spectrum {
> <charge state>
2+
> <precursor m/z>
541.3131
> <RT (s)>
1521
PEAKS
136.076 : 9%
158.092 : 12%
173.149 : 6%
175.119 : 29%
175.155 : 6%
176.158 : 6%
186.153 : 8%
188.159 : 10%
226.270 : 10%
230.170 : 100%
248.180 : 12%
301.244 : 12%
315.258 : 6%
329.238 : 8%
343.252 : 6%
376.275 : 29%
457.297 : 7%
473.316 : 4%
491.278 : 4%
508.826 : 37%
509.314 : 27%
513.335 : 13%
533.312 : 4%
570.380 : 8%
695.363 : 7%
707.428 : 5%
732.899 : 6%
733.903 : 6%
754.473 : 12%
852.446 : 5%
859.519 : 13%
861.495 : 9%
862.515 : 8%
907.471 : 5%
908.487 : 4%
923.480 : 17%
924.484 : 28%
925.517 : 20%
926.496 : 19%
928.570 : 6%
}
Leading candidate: (tmt)-YSQSVIR
Confidence: 0.90
Modified residues: a TMT 6/10/11-plex tag on the N-terminus; Error: -1.3 ppm; Explained intensity: 29%; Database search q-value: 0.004; Taxon: Homo sapiens; Order taken from the database: Y1-S4, V5-I6
Peak annotations:
136.08 → Y immonium
158.09 → y1-17
175.12 → y1
230.17 → cleaved tag
695.36 → b4

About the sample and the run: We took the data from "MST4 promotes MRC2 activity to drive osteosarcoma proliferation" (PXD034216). Organism: Homo sapiens. Enzymatic digestion was performed using trypsin. Acquired on Orbitrap Fusion with HCD.